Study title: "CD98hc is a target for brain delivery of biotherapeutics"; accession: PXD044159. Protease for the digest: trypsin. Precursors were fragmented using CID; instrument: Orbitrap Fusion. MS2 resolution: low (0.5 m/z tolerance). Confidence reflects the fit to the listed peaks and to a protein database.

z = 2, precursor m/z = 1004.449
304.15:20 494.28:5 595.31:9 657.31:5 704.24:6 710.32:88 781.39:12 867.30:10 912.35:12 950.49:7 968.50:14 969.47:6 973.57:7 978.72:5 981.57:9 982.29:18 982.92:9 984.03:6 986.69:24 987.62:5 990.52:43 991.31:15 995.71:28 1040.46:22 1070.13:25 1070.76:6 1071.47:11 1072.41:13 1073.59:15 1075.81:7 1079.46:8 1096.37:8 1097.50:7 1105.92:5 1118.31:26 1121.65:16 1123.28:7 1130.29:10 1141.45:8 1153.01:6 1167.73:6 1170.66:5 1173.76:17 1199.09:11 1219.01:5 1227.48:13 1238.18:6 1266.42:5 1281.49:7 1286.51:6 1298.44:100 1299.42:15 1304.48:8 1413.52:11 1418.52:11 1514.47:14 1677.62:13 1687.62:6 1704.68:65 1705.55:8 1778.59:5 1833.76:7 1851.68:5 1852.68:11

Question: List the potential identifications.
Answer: (tmt)-TYTDAMQTYNGNDER (99%)

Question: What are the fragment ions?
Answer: 1298.44 -> y(11), 710.32 -> b(4), 1704.68 -> b(13), 995.71 -> prec-H2O^2+, 1040.46 -> b(7), 304.15 -> y(2), 1299.42 -> y(11) iso1, 1514.47 -> y(13), 968.50 -> y(8), 1227.48 -> y(10), 1677.62 -> y(14), 781.39 -> b(5), 912.35 -> b(6), 1418.52 -> b(10), 1413.52 -> y(12), 867.30 -> y(7), 595.31 -> b(3), 1705.55 -> b(13) iso1, 1096.37 -> y(9), 1141.45 -> b(8), 1079.46 -> y(9)-NH3, 1304.48 -> b(9), 1281.49 -> y(11)-NH3, 1097.50 -> y(9) iso1, 950.49 -> y(8)-H2O, 1833.76 -> b(14), 704.24 -> y(6), 1286.51 -> b(9)-H2O, 1687.62 -> b(13)-NH3, 969.47 -> y(8) iso1, 494.28 -> b(2)

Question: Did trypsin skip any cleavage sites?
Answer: Count: 0.